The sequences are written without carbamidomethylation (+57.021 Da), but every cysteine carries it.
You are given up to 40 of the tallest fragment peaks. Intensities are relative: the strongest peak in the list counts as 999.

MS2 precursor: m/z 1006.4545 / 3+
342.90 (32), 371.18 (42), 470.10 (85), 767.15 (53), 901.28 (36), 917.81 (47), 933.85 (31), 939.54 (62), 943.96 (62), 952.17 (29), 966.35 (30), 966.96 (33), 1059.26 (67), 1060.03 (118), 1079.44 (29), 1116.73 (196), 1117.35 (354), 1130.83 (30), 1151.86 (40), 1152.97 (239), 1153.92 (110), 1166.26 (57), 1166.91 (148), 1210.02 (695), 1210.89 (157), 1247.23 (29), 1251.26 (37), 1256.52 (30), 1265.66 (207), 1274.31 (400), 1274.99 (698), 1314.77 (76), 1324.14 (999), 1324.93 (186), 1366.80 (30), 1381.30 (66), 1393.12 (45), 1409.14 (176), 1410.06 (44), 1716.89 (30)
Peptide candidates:
  SLGLVESVDDAEEMMGASIEHQPNEDSK	probable, 90%
Modifications: none
Chemical formula: C123H197N33O51S2
Monoisotopic mass: 3016.3278 Da
Explained intensity: 60%
Bonds covered: 8 of 27
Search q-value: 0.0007
Observed mass: 3016.342 Da
Order taken from the database: S1-L2, G3-L4, D10-A11, E12-K28
Peak annotations:
342.90 32 ?
371.18 42 b4
470.10 85 b5
767.15 53 ?
901.28 36 ?
917.81 47 ?
933.85 31 ?
939.54 62 ?
943.96 62 ?
952.17 29 ?
966.35 30 y17²⁺
966.96 33 ?
1059.26 67 y19²⁺
1060.03 118 ?
1079.44 29 ?
1116.73 196 ?
1117.35 354 y20²⁺
1130.83 30 ?
1151.86 40 ?
1152.97 239 ?
1153.92 110 ?
1166.26 57 ?
1166.91 148 y21²⁺
1210.02 695 y22²⁺
1210.89 157 ?
1247.23 29 ?
1251.26 37 ?
1256.52 30 ?
1265.66 207 y11-H2O or y23-H2O²⁺
1274.31 400 ?
1274.99 698 y23²⁺
1314.77 76 ?
1324.14 999 y24²⁺
1324.93 186 ?
1366.80 30 ?
1381.30 66 ?
1393.12 45 ?
1409.14 176 y26²⁺
1410.06 44 ?
1716.89 30 b17-H2O

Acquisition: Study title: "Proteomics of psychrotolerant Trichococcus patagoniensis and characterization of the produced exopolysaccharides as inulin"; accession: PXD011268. The origin of the sample is Trichococcus patagoniensis. Conditions of this sample: strain: DSM 18806T; material: cells; treatment: growth at 30 °C; extract: French press lysate, in-gel tryptic digest; fraction: gel slice b. Protein cleavage by trypsin. The peptide ions were fragmented by CID; the mass spectrometer was LTQ Orbitrap. Fragment m/z values are accurate only to about 0.5.